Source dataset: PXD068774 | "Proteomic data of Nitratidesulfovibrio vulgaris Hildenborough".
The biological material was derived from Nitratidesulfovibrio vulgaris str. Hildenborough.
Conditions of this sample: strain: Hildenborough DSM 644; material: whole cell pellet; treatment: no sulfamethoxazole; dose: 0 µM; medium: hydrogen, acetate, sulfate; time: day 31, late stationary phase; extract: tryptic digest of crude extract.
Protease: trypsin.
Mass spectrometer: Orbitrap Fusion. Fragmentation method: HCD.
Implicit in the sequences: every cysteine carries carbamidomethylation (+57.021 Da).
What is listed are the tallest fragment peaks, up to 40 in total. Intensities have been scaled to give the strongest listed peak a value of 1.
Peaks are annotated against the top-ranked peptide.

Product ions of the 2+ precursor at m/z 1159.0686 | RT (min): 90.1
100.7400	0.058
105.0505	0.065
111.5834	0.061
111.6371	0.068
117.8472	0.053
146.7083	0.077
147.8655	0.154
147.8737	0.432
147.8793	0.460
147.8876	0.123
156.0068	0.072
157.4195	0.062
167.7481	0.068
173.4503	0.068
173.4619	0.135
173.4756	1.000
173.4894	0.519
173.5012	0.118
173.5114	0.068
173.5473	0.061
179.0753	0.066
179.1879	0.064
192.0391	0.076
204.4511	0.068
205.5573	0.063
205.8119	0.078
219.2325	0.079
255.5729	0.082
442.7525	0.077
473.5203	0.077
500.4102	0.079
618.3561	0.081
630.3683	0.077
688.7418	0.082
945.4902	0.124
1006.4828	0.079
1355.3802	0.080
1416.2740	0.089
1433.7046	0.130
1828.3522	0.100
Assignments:
y13+ 1433.70
y9+ 945.49
y6+ 630.37
Best candidate: GSGVADVALNPNNYPSMPLAMAK [60%]